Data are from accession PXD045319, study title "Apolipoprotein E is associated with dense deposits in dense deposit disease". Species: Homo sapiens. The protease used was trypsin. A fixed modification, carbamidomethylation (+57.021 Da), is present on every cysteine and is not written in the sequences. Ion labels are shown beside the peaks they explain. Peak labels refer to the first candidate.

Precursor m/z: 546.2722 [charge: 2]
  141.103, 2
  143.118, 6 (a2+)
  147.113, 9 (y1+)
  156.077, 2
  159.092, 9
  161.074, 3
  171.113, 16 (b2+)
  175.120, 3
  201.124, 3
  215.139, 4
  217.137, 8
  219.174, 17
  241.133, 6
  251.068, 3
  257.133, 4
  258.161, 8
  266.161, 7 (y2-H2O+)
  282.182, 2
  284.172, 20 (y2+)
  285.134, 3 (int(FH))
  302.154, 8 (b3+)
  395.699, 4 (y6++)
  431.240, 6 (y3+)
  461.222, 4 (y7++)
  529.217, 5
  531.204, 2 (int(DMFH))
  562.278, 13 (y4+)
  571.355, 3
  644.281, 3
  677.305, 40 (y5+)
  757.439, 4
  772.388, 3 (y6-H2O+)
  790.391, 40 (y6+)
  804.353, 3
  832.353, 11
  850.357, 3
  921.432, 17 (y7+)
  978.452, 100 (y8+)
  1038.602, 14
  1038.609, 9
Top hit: IGMIDMFHK
Reliability: 99%
Runners-up: none
Mods: none
Chemical formula: C49H78N12O12S2
Theoretical neutral mass: 1090.5304 Da
Share of listed intensity explained: 70%
Bonds covered: 8 of 8
Neutral mass: 1090.530 Da
Cleavage: one end was not made by the enzyme